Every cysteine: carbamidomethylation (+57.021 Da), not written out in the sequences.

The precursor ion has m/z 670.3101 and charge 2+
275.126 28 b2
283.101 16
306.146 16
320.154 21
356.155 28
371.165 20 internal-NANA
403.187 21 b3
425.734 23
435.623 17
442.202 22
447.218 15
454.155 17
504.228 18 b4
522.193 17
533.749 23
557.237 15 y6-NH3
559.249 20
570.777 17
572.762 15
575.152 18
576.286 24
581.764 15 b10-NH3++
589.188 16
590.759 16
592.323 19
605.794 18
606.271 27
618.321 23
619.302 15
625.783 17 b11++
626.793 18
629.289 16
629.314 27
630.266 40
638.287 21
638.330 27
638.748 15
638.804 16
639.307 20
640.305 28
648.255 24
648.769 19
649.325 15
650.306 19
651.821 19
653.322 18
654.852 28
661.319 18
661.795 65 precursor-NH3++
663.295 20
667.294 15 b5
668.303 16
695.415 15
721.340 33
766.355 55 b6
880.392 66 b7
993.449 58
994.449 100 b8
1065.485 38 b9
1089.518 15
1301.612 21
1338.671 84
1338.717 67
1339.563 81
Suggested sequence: HHQTYVNNANAA
Confidence in the match: confident, 99%
Modifications: none | Molecular formula: C56H82N20O19 | Mass error: -0.6 ppm | Protein: Superoxide dismutase [Mn] (sodA, P66828) | Position in protein: 31-42 | Termini: one end was not made by the enzyme | Order not fixed by the main ion series: N10-A11

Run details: Species in the dataset: Saccharomyces cerevisiae and Escherichia coli str. K-12 substr. W3110. Experimental condition: extract: newly synthesised protein eluate (amino acid-blocked streptavidin beads). Digestion was done with trypsin. Acquisition was done on Bruker Daltonics timsTOF series.